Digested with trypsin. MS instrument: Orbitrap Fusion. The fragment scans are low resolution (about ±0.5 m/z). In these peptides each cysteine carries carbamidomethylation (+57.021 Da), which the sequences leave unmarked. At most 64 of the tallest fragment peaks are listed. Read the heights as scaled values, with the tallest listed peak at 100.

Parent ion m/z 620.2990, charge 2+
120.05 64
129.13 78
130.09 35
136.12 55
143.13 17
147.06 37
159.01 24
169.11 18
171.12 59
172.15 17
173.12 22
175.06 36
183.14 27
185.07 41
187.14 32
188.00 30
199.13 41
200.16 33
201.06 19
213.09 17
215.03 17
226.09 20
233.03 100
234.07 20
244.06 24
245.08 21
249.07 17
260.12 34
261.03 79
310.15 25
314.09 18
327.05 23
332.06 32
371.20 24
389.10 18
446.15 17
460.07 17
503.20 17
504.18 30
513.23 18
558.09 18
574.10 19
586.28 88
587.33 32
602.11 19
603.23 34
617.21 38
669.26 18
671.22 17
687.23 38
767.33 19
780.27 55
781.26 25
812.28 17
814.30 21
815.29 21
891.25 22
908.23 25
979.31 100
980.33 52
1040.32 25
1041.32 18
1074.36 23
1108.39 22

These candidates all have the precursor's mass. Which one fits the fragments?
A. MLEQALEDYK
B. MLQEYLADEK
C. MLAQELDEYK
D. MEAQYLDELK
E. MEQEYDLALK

The peptide is MEAQYLDELK (D). Matched b and y ions per candidate: 5 for A, 3 for B, 4 for C, 12 for D and 7 for E.

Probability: 99%
What each peak is: 233.03 = a2, 979.31 = y8, 261.03 = b2, 129.13 = y1-H2O, 780.27 = y6, 136.12 = imm Y, 617.21 = y5, 147.06 = y1, 260.12 = y2, 332.06 = b3, 504.18 = y4, 781.26 = y6 iso1, 371.20 = y3-H2O, 1108.39 = y9, 389.10 = y3, 314.09 = b3-H2O, 460.07 = b4